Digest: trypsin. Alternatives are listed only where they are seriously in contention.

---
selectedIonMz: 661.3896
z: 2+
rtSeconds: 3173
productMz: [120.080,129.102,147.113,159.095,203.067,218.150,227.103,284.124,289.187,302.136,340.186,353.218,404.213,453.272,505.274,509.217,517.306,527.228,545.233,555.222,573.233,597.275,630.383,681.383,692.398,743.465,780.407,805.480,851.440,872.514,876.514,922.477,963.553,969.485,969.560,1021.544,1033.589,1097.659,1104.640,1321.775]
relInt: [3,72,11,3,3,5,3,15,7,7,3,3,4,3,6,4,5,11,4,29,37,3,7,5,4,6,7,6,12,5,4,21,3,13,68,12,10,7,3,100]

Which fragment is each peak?
- parent, 1321.775
- y1-H2O, 129.102
- y9, 969.560
- y1, 147.113
- b9, 1033.589
- y3, 289.187
- y10, 1097.659
- y6, 630.383
- y7, 743.465
- b7, 805.480
- y2, 218.150
- y8, 872.514
- internal PELLLD, 681.383
- b6, 692.398
- y4, 404.213
- internal PEL, 340.186
- internal PELL, 453.272
- b3, 353.218
- b10, 1104.640

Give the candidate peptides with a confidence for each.
[Gln->pyro-Glu]-QLKPELLLDAAK, probability 0.99

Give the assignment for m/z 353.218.
The ion observed at m/z 353.218 is b3. It represents the first 3 residues (QLK), charge 1+.

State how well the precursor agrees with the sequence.
Calculated m/z 661.3899 implies an error of -0.5 ppm.

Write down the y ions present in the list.
y1, y2, y3, y4, y6, y7, y8, y9 and y10.

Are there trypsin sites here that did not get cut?
No missed sites.